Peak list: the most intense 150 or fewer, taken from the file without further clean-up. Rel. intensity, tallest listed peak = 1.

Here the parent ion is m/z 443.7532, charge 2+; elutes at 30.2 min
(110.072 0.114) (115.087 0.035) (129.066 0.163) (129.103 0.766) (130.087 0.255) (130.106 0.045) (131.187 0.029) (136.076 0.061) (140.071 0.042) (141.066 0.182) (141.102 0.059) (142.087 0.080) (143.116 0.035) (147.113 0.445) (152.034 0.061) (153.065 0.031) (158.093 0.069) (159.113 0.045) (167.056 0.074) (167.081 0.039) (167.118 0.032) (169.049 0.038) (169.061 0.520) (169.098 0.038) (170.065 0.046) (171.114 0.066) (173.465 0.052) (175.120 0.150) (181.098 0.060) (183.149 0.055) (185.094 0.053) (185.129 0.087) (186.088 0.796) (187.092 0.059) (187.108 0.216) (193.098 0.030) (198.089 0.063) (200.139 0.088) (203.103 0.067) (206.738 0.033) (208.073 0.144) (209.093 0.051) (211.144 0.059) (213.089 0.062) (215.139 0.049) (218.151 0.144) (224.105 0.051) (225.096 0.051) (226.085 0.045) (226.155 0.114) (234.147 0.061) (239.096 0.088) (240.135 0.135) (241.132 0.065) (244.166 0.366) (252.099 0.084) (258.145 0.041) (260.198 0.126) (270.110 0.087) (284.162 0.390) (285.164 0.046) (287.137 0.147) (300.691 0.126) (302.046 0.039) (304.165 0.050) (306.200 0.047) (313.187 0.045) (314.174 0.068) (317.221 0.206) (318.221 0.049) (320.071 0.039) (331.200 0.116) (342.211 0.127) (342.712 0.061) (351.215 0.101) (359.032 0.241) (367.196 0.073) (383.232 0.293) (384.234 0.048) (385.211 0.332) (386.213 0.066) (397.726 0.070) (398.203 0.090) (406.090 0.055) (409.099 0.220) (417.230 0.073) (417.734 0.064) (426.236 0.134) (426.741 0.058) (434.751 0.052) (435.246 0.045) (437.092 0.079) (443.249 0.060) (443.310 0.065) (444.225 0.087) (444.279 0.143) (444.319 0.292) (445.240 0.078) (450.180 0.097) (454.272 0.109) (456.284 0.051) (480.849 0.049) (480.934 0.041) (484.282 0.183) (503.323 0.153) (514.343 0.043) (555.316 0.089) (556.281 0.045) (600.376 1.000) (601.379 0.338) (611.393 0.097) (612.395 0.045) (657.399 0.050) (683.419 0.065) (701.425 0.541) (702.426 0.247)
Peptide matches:
  GQTPK[+58.0055]VAK (75%)
Neutral mass: 885.492 Da
Peak labels: 129.103 (y1-H2O); 130.087 (y1-NH3); 130.106 (y1-H2O 13C); 147.113 (y1); 158.093 (a2); 169.061 (b2-NH3); 170.065 (b2-NH3 13C); 186.088 (b2); 187.092 (b2 13C); 200.139 (y2-H2O); 218.151 (y2); 270.110 (b3-NH3); 287.137 (b3); 300.691 (y5²⁺); 317.221 (y3); 318.221 (y3 13C); 342.211 (y6-H2O²⁺); 342.712 (y6-H2O²⁺ 13C); 351.215 (y6²⁺); 383.232 (internal-PK[+58.0055]V); 384.234 (internal-PK[+58.0055]V 13C); 385.211 (internal-TPK[+58.0055]); 386.213 (internal-TPK[+58.0055] 13C); 434.751 (precursor-H2O²⁺); 435.246 (precursor-NH3²⁺); 454.272 (internal-PK[+58.0055]VA); 484.282 (internal-TPK[+58.0055]V); 503.323 (y4); 600.376 (y5); 601.379 (y5 13C); 683.419 (y6-H2O); 701.425 (y6); 702.426 (y6 13C)

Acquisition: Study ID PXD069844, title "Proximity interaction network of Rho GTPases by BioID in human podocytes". Organism: Homo sapiens. Conditions of this sample: material: immortalized podocytes, streptavidin pulldown; treatment: BioID bait Rac1; genotype: wild type. Protease for the digest: trypsin. Instrument of acquisition: Orbitrap Fusion.